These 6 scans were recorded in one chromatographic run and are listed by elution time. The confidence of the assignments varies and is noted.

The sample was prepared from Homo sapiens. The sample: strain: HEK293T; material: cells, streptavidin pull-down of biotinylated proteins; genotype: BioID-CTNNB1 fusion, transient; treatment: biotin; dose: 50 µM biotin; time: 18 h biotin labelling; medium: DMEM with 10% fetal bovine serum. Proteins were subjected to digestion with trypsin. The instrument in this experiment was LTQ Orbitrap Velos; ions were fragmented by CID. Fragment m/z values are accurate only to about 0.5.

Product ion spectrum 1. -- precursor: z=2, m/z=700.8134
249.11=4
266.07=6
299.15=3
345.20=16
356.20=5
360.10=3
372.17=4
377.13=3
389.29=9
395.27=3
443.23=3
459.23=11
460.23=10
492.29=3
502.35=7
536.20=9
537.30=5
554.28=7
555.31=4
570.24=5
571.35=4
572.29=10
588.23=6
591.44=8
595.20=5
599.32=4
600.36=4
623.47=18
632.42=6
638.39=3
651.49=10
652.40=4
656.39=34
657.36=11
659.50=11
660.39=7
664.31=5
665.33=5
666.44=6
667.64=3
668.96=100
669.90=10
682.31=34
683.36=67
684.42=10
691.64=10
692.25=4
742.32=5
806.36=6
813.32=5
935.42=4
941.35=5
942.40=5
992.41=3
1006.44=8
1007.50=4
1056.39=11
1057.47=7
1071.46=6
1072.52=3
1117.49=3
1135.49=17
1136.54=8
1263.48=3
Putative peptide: HQEAEM[+15.9949]AQN[+0.9840]AVR, probability 0.95
From protein: Catenin beta-1 (CTNNB1, P35222); Residues: 475-486
Matched peaks:
b2-17	249.11
b2	266.07
y3	345.20
b3-18	377.13
y4-17	443.23
y8-18^2	459.23
y4	460.23
y5-18	570.24
y5	588.23
b5	595.20
y11-18^2	623.47
y11^2	632.42
y6	659.50
parent-18^2	691.64
b6	742.32
y7	806.36
b7	813.32
y8	935.42
b8	941.35
y9	1006.44
y9+i	1007.50
b9	1056.39
b9+i	1057.47
y10-18	1117.49
y10	1135.49
y10+i	1136.54
y11	1263.48

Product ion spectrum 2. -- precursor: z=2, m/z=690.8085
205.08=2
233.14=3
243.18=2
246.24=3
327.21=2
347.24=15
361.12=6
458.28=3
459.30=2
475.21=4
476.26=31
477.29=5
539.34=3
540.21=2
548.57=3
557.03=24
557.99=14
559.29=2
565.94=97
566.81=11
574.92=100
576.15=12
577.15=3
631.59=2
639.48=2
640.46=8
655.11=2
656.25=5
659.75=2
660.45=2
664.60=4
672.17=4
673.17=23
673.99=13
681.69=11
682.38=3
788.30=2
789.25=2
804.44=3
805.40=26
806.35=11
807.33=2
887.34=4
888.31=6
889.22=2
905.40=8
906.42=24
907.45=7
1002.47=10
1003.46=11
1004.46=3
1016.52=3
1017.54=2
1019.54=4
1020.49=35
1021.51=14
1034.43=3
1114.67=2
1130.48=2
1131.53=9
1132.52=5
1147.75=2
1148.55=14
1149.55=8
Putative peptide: TMQNTN[+0.9840]DVETAR, probability 0.95
From protein: Catenin beta-1 (CTNNB1, P35222); Residues: 201-212
Matched peaks:
a2	205.08
b2	233.14
y2	246.24
y3	347.24
b3	361.12
b4	475.21
y4	476.26
y4+i	477.29
b5-17	559.29
y10-18^2	565.94
y10^2	574.92
y11^2	640.46
parent-18^2	681.69
y7	805.40
b7	806.35
b7+i	807.33
b8-18	887.34
b8	905.40
y8	906.42
y8+i	907.45
y9-18	1002.47
y9-17	1003.46
y9-17+i	1004.46
b9-18	1016.52
y9	1020.49
y9+i	1021.51
b9	1034.43
y10-18	1130.48
y10-17	1131.53
y10-17+i	1132.52
y10	1148.55
y10+i	1149.55

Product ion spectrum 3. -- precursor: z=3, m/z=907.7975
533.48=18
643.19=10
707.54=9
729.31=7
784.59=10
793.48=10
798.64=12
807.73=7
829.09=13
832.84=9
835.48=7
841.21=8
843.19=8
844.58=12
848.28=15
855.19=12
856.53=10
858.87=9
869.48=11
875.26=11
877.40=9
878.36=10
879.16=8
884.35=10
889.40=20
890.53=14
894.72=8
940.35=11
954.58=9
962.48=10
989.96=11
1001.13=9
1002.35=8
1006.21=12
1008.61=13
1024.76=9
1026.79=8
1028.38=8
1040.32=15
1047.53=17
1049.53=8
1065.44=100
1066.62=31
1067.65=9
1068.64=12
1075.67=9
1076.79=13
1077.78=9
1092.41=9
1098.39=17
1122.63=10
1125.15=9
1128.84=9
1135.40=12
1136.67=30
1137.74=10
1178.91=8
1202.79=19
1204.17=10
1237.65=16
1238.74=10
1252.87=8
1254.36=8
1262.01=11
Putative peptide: AQDKEAAEAIEAEGATAPLTELLHSR, probability 0.90
From protein: Catenin beta-1 (CTNNB1, P35222); Residues: 622-647
Matched peaks:
b6	643.19
b14^2	707.54
b16^2	793.48
b17^2	829.09
b8	843.19
y7	855.19
b18^2	877.40
y9-18	1047.53
y9	1065.44
y9+i	1066.62
y21^2	1075.67
y10	1136.67
y10+i	1137.74
y23^2	1204.17
y11	1237.65
y11+i	1238.74

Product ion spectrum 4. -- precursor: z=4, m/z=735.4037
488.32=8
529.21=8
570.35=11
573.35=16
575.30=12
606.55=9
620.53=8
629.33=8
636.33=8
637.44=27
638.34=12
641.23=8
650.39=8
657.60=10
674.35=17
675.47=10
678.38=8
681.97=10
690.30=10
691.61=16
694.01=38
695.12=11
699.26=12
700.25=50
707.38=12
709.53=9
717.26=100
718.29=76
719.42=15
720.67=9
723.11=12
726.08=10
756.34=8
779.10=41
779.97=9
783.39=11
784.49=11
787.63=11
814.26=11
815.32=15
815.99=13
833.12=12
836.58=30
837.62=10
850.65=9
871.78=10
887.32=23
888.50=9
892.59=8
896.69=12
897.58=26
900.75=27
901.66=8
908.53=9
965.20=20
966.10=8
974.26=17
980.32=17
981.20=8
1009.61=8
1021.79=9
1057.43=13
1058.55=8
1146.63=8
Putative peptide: GIDKQGALLLEQDGIIKPWMGGEISLR as its M+1 isotope, probability 0.80; else GIDKQGALLLEQ[+0.9840]DGIIKPWMGGEISLR, probability 0.05
From protein: Bifunctional ligase/repressor BirA (birA, P06709); Residues: 291-317
Matched peaks for the first candidate:
y4	488.32
y6	674.35
b13^2	691.61
y12^2	694.01
y14^2	779.10
b8	783.39
b16^2	833.12
y15^2	836.58
y16^2	900.75
y17^2	965.20
b10	1009.61
y18^2	1021.79

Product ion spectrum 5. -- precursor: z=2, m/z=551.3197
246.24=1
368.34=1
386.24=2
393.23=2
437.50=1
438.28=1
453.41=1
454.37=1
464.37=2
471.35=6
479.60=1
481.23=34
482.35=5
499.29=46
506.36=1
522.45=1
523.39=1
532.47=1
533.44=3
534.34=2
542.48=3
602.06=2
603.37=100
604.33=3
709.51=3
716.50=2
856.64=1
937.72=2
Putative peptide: GLNTIPLFVQ, probability 0.99
From protein: Catenin beta-1 (CTNNB1, P35222); Residues: 592-601
Matched peaks:
y2	246.24
b4	386.24
y3	393.23
a5	471.35
b5	499.29
y4	506.36
parent-18^2	542.48
y5	603.37
y5+i	604.33
b7	709.51

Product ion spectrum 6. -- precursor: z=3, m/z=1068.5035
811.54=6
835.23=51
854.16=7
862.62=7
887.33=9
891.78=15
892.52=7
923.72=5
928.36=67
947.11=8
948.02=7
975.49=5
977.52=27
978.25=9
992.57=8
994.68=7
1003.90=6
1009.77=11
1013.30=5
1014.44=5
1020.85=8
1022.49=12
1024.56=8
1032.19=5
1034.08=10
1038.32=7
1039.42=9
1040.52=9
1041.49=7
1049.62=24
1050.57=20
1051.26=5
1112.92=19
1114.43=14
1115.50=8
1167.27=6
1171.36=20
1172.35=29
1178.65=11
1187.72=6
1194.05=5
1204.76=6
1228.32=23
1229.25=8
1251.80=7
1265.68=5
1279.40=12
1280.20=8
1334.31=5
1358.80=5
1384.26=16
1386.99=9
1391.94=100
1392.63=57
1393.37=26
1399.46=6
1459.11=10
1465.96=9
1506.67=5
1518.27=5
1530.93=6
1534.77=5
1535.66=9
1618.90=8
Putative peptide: AAMFPETLDEGMQIPSTQFDAAHPTN[+0.9840]VQR, probability 0.50; else AAMFPETLDEGMQIPSTQFDAAHPTNVQ[+0.9840]R, probability 0.20; else AAMFPETLDEGMQIPSTQFDAAHPTNVQR as its M+1 isotope, probability 0.15
Matched peaks for the first candidate:
y15^2	835.23
y16^2	891.78
y25^3	928.36
y17-18^2	947.11
y9-17 or y26^3	977.52
y9	994.68
y20^2	1114.43
y21^2	1172.35
y23^2	1279.40
y25^2	1391.94
y26^2	1465.96
b14	1534.77